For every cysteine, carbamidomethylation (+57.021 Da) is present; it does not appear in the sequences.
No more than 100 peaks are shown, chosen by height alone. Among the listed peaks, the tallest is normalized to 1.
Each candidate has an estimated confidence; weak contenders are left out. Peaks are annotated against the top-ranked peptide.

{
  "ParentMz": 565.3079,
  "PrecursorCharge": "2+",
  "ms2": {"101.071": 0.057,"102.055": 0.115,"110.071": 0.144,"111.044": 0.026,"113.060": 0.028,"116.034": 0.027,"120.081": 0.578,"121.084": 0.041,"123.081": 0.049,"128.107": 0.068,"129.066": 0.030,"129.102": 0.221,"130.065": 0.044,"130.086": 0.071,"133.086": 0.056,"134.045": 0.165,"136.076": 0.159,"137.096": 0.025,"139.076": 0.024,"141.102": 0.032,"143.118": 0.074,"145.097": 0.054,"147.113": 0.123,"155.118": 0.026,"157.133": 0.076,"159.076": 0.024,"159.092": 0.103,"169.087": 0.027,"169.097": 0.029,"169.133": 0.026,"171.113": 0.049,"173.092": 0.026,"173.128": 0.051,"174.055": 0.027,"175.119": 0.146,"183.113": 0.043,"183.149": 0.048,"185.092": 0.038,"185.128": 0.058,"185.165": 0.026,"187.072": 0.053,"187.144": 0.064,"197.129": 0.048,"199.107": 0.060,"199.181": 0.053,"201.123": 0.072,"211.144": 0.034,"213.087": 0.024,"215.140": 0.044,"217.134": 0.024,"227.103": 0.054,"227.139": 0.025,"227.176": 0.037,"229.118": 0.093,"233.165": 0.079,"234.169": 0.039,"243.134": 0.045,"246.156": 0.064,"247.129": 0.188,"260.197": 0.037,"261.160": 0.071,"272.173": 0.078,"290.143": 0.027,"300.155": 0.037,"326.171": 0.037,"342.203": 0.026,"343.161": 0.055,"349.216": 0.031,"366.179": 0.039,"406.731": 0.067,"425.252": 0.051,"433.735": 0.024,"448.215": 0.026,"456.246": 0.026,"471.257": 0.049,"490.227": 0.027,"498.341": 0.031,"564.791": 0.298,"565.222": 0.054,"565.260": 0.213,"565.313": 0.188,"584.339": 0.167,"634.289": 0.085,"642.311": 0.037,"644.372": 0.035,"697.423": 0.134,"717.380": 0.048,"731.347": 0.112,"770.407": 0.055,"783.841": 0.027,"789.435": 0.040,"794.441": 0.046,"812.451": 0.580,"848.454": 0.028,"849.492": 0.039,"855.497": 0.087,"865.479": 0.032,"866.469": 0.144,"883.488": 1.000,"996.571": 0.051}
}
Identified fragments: 116.034 y1-H2O, 134.045 y1, 229.118 y2-H2O, 247.129 y2, 300.155 y3-H2O, 342.203 int DLL, 343.161 int LND, 349.216 b6++, 406.731 b7++, 433.735 b8-NH3++, 456.246 int LNDL, 471.257 b4, 584.339 b5, 697.423 b6, 794.441 b7-H2O, 812.451 b7, 855.497 a8, 865.479 b8-H2O, 866.469 b8-NH3, 883.488 b8, 996.571 b9
Top hit: KLNDLLDALD
P(correct): 99%
Mods: none; Calculated mass: 1128.6027 Da; Mass error: -1.2 ppm; Explained intensity: 36%; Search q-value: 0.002; Residues whose order the peaks leave open: K1-D4

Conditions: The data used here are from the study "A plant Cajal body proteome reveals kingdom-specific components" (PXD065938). Sampled organism(s): Nicotiana benthamiana. Conditions of this sample: material: leaf nuclear fractions and isolated Cajal bodies; extract: fluorescence-activated sorted nuclei and particles, crosslink reversed; method: label-free, Orbitrap Exploris 480, top20 HCD; pooled peak list. The proteins underwent trypsin digestion. Note that fragments of known charge are reported as if singly charged.